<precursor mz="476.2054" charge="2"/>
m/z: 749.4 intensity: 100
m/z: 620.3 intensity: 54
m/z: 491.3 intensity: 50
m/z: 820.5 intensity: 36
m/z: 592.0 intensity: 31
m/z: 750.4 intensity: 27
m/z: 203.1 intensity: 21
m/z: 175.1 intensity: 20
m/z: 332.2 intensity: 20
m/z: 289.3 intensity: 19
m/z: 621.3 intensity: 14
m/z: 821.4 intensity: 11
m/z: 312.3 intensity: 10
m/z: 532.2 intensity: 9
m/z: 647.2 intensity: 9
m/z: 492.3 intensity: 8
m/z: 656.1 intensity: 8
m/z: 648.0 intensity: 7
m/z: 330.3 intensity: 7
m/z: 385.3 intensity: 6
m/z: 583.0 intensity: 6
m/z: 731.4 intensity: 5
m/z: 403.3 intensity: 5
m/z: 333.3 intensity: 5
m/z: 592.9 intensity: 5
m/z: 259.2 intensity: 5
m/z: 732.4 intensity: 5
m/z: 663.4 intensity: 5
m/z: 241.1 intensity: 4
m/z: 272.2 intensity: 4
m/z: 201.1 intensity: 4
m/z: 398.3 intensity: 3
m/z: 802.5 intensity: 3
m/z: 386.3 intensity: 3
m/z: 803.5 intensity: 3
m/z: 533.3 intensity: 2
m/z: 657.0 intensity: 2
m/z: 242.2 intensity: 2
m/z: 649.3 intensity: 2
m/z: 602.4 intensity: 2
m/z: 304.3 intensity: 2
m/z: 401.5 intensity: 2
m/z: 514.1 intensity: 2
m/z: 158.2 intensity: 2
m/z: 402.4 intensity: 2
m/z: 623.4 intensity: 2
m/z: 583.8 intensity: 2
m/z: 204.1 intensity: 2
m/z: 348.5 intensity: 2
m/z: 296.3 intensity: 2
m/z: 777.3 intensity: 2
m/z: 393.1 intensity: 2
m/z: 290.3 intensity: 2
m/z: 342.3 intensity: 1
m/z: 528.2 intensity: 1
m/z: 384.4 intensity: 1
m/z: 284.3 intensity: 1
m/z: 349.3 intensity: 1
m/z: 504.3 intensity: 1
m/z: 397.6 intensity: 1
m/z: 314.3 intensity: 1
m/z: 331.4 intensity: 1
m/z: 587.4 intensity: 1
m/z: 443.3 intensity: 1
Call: MAEEAMNR
Probability correct: 99%
PTMs: none
Elemental formula: C36H62N12O14S2
Theoretical neutral mass: 950.3950 Da
Share of listed intensity explained: 72%
Residues the ladder does not order: N7-R8
Peaks accounted for: 175.1 is y1 or a2 | 203.1 is b2 | 272.2 is y2-NH3 | 289.3 is y2 | 304.3 is a3 | 332.2 is b3 | 403.3 is y3-NH3 | 491.3 is y4 | 492.3 is y4 M+1 | 532.2 is b5 | 533.3 is b5 M+1 | 602.4 is y5-H2O | 620.3 is y5 | 621.3 is y5 M+1 | 663.4 is b6 | 731.4 is y6-H2O | 749.4 is y6 | 750.4 is y6 M+1 | 802.5 is y7-H2O | 820.5 is y7 | 821.4 is y7 M+1

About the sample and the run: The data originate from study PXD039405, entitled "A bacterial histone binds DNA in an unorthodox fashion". Experimental condition: organism: Bdellovibrio bacteriovorus; material: cells; extract: sucrose gradient top fraction (soluble cytosolic proteins); method: LTQ Orbitrap Velos, CID, 120 min stepped gradient. Enzymatic digestion was performed using trypsin. Acquired with CID fragmentation. Fragment tolerance: 0.5 m/z.